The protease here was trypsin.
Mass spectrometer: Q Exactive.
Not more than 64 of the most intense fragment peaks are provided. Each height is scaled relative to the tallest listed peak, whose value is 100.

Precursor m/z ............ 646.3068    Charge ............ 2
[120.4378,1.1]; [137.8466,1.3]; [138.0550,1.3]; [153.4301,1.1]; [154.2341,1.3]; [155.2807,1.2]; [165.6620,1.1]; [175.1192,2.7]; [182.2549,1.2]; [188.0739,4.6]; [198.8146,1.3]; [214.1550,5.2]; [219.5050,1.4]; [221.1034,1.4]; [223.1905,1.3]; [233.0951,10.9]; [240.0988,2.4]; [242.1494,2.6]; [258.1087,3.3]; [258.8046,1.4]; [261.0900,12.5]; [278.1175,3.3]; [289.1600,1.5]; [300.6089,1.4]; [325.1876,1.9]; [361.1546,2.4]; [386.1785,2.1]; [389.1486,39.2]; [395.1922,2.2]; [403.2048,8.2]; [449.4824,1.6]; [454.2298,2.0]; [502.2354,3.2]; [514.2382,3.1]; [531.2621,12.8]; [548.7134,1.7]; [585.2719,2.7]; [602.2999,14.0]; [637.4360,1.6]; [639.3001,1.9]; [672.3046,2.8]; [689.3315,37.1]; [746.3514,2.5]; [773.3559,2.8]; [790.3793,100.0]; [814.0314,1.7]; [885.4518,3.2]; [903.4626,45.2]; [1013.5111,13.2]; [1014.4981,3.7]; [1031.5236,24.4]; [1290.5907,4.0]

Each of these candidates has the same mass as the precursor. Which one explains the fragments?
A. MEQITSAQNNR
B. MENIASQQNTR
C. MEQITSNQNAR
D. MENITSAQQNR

A (MEQITSAQNNR). Matched b and y ion counts: 12 for A, 3 for B, 9 for C and 4 for D.

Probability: 99%
Interpreted peaks:
  790.3793 y7
  903.4626 y8
  389.1486 b3
  689.3315 y6
  1031.5236 y9
  602.2999 y5
  1013.5111 y9-H2O
  531.2621 y4
  261.0900 b2
  233.0951 a2
  403.2048 y3
  214.1550 int(QI-CO)
  1014.4981 y9-NH3
  258.1087 int(EQ)
  502.2354 b4
  885.4518 y8-H2O
  514.2382 y4-NH3
  672.3046 b6-H2O
  773.3559 y7-NH3
  585.2719 b5-H2O
  175.1192 y1
  242.1494 int(QI)
  240.0988 int(EQ-H2O)
  361.1546 a3
  386.1785 y3-NH3
  289.1600 y2